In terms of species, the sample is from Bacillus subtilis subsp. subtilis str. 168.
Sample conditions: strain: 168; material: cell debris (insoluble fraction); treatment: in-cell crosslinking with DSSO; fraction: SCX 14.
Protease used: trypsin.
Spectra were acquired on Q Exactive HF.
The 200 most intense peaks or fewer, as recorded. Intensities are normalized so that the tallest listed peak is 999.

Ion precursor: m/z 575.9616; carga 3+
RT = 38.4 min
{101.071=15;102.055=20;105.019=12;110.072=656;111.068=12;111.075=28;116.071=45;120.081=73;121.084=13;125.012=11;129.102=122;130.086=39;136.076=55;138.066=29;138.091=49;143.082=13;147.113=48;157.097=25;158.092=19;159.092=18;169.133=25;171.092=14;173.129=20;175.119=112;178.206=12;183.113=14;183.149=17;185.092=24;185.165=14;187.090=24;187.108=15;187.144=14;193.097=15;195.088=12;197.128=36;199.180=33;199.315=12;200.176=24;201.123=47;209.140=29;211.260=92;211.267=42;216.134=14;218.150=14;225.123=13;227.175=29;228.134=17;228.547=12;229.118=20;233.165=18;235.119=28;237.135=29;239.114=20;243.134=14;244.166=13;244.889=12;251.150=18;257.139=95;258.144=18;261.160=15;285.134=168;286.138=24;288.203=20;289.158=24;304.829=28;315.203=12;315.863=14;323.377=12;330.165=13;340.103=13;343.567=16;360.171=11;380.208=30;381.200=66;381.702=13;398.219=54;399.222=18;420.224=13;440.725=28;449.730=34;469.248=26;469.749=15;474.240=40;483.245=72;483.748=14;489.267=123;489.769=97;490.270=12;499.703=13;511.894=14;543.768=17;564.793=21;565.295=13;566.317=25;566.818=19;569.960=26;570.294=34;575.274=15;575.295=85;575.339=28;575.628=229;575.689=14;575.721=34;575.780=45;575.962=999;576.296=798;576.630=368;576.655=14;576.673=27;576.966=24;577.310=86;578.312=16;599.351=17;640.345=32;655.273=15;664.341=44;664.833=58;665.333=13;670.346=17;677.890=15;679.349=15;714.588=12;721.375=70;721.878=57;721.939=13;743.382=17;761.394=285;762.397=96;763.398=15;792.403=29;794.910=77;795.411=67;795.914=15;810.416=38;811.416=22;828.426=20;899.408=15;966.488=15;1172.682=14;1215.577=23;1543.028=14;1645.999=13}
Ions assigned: y1+ +R (175.119), y5++ (289.158), y6+ +S (664.341), y7+ +P (761.394), y7++ (381.200), y8++ +H (449.730), y10++ +ST (543.768), y11+ +E (1215.577), y12++ +I (664.833), y13++ +I (721.375), y14++ +F (794.910), b2+ +HF (285.134), b3+ +I (398.219), b5+ +IE (640.345), b7+ +ST (828.426), b8++ +H (483.245), y1-NH3+ (158.092), y7-H2O+ (743.382), y8-H2O++ (440.725), b3-H2O+ (380.208), b7-H2O+ (810.416), b8-H2O++ (474.240), a2+ (257.139), p-H2O+++ (569.960), p+++ (575.962), int(PS-CO) (157.097), int(PS) (185.092), int(II-CO) (199.180), int(IE-H2O) (225.123), int(II) (227.175), int(FI-CO) (233.165), int(HP) (235.119), int(TH) (239.114), int(IE) (243.134), int(FI) (261.160), int(IES) (330.165), Imm-E (102.055), Imm-H (110.072), Imm-F (120.081), Imm-H isotope (111.075), Imm-F isotope (121.084), a2+ isotope (258.144), b2+ isotope (286.138), y7++ isotope (381.702), b3+ isotope (399.222), b8++ isotope (483.748), p-H2O+++ isotope (570.294), p+++ isotope (576.296), p+++ 2nd isotope (576.630), p+++ 3rd isotope (576.966), y12++ isotope (665.333), y13++ isotope (721.878), y7+ isotope (762.397), y7+ 2nd isotope (763.398), y14++ isotope (795.411), y14++ 2nd isotope (795.914), b7-H2O+ isotope (811.416)
Assignment: HFIIESTHPSPFSAR
Match confidence: almost certain
Next best: none
PTMs: none
Chemical formula: C79H116N22O22
Error: -0.3 ppm
Intensity explained: 68%
Cleavages seen: 10 of 14
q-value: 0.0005
Source protein: Uracil-DNA glycosylase (ung, P39615)
Position in protein: 180-194
Protein's organism: Bacillus subtilis
Observed mass: 1724.863 Da
Order not fixed by the main ion series: S6-T7, P11-A14